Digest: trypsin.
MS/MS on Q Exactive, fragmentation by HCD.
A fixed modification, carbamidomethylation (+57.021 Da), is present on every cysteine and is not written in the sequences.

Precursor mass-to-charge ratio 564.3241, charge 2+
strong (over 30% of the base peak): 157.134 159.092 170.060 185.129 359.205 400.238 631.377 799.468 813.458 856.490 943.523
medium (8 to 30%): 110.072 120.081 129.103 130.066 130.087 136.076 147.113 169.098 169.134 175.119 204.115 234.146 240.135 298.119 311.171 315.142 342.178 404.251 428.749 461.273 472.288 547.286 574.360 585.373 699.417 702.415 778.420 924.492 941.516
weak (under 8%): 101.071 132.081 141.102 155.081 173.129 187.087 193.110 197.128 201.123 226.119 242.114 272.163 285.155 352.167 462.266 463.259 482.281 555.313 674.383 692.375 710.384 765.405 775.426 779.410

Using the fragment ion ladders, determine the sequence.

The precursor appears at m/z 564.3241 with charge 2+; its neutral mass is 1126.634 Da.

The y ions, taken from the C-terminus, build up from water plus a proton (19.018):
y1 147.113: +128.095 = K
y2 234.146: +87.033 = S
y4 404.251: +170.105 = possibly A + V, or G + L/I
y5 461.273: +57.022 = G
y6 574.360: +113.087 = L/I
y7 631.377: +57.017 = G
y8 702.415: +71.038 = A
y9 799.468: +97.053 = P
y10 856.490: +57.022 = G
y11 943.523: +87.033 = S
The last y ion falls 184.12 short of MH+, which corresponds to possibly A + L/I

b series, N-terminal end first, starting from the mass of a proton (1.007):
b2 185.129: +184.122 = possibly A + L/I
b3 272.163: +87.034 = S

Partial sequence: [184.122]SGPAGLG[170.105]SK. L is written for L/I.

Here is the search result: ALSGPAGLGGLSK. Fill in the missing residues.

184.122: AL, 184.121 by calculation
170.105: GL, 170.106 by calculation
Total: 1126.635 Da calculated, 1126.634 Da from the precursor.

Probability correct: 99%
Peak assignments: y1 147.113; y2 234.146; y4 404.251; y5 461.273; y6 574.360; y7 631.377; y8 702.415; y9 799.468; y9²⁺ 400.238; y10 856.490; y10²⁺ 428.749; y11 943.523; b2 185.129; b3 272.163; y1-H2O 129.103; y1-NH3 130.087; y11-H2O²⁺ 463.259; b4-H2O 311.171; a2 157.134; internal PA-CO 141.102; internal GP 155.081; internal PA 169.098; internal LS-CO 173.129; internal LS 201.123; internal GPA 226.119; internal SGP 242.114; internal GLGG 285.155